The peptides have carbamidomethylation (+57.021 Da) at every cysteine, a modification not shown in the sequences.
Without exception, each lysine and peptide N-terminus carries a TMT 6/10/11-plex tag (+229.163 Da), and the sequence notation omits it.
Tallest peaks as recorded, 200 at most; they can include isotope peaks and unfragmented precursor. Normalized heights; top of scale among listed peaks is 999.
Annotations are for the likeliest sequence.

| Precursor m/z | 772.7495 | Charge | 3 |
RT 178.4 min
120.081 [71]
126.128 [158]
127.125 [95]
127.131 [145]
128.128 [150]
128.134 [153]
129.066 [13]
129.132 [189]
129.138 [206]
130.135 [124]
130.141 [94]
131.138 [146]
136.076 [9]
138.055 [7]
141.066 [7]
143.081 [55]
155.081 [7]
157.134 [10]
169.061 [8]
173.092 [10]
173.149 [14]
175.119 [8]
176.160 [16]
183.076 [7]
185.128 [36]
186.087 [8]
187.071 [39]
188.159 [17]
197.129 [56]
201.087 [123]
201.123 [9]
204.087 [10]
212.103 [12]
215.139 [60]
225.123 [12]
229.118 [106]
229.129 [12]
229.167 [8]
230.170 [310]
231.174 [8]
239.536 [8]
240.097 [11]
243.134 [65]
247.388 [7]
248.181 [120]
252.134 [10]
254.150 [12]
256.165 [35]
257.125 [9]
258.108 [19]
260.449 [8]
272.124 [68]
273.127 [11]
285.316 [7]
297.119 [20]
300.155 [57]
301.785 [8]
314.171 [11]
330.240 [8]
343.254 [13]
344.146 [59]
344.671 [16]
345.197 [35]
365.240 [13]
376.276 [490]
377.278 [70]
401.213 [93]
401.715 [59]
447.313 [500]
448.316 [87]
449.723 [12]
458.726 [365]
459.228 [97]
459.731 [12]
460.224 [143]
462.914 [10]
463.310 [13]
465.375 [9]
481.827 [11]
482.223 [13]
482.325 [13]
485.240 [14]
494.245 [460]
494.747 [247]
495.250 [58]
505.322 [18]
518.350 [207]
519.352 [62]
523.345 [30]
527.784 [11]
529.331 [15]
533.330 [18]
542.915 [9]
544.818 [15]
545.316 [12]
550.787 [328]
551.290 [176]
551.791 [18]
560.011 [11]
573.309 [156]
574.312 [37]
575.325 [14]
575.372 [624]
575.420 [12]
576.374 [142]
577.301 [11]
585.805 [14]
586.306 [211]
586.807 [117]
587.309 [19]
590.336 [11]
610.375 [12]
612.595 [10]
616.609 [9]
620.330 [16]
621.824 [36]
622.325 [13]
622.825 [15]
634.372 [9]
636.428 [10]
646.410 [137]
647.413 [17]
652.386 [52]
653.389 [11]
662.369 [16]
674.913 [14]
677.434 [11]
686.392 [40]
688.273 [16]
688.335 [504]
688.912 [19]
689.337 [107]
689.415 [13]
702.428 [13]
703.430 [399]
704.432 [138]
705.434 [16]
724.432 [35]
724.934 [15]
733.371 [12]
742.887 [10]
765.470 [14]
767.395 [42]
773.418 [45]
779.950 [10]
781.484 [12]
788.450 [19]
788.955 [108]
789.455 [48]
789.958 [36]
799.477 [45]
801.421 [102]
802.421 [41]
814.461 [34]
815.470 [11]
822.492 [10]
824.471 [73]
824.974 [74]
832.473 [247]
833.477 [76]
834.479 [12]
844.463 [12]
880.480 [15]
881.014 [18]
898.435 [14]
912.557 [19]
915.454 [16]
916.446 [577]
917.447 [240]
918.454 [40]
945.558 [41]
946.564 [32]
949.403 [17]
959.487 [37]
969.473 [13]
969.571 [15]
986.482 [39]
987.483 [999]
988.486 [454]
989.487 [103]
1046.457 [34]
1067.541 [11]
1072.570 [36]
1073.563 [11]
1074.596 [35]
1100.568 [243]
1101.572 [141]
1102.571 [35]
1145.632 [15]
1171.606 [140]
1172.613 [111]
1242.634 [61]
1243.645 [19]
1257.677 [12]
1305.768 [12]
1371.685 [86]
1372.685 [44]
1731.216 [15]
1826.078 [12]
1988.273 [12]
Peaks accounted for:
376.276 → y1
447.313 → y2
518.350 → y3
575.372 → y4
646.410 → y5
703.430 → y6
832.473 → y7
945.558 → y8
1074.596 → y9
1145.632 → y10
345.197 → b1
460.224 → b2
573.309 → b3
688.335 → b4
801.421 → b5
916.446 → b6
987.483 → b7
1100.568 → b8
1171.606 → b9
1242.634 → b10
1371.685 → b11
814.461 → y7-H2O
898.435 → b6-H2O
969.473 → b7-H2O
959.487 → a7
1072.570 → a8
129.066 → internal-GA
143.081 → internal-AA
157.134 → internal-AL-CO
173.092 → internal-AE-CO
183.076 → internal-AE-H2O
185.128 → internal-AL
186.087 → internal-GAG
187.071 → internal-DA
201.087 → internal-AE
201.123 → internal-DI-CO
215.139 → internal-EI-CO
225.123 → internal-EI-H2O
229.118 → internal-DI
240.097 → internal-EGA-H2O
243.134 → internal-EI
256.165 → internal-ALA
257.125 → internal-GAGA
258.108 → internal-EGA
272.124 → internal-AAE
300.155 → internal-LDA
314.171 → internal-AEI
344.146 → internal-DID
230.170 → cleaved tag
126.128 → reporter
127.125 → reporter
127.131 → reporter
128.128 → reporter
128.134 → reporter
129.132 → reporter
129.138 → reporter
130.135 → reporter
130.141 → reporter
131.138 → reporter
231.174 → cleaved tag 13C
273.127 → internal-AAE 13C
377.278 → y1 13C
448.316 → y2 13C
519.352 → y3 13C
574.312 → b3 13C
576.374 → y4 13C
647.413 → y5 13C
689.337 → b4 13C
704.432 → y6 13C
705.434 → y6 13C2
802.421 → b5 13C
815.470 → y7-H2O 13C
833.477 → y7 13C
834.479 → y7 13C2
917.447 → b6 13C
918.454 → b6 13C2
946.564 → y8 13C
988.486 → b7 13C
989.487 → b7 13C2
1101.572 → b8 13C
1102.571 → b8 13C2
1172.613 → b9 13C
1243.645 → b10 13C
1372.685 → b11 13C
Ranking:
1. DDIDLDALAAEIEGAGAAK, probability 99%
Modified residues: only the fixed ones
Chemical formula: C94[13C]8H168N22[15N]2O36
Calculated mass: 2315.2262 Da
Precursor mass error: +0.2 ppm
Intensity explained: 71%
Cleavages seen: 18 of 18
Protein: Eukaryotic translation initiation factor 5B (EIF5B, O60841)
Location: 15-33
Protein's organism: Homo sapiens
Precursor neutral mass: 2315.227 Da

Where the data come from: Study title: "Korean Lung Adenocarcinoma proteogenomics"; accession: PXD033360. The sample derives from Homo sapiens. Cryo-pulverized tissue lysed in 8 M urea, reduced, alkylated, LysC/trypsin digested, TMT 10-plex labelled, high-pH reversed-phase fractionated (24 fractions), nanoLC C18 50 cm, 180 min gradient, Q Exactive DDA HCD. Sample conditions: material: lung tissue; clinical group: never-smoker lung adenocarcinoma without EGFR or ALK alteration; extract: tryptic peptides, high-pH reversed-phase fraction, global proteome; fraction: 20. Digestion of the proteins employed trypsin. The fragmentation method was HCD, and the measurements were made on Q Exactive.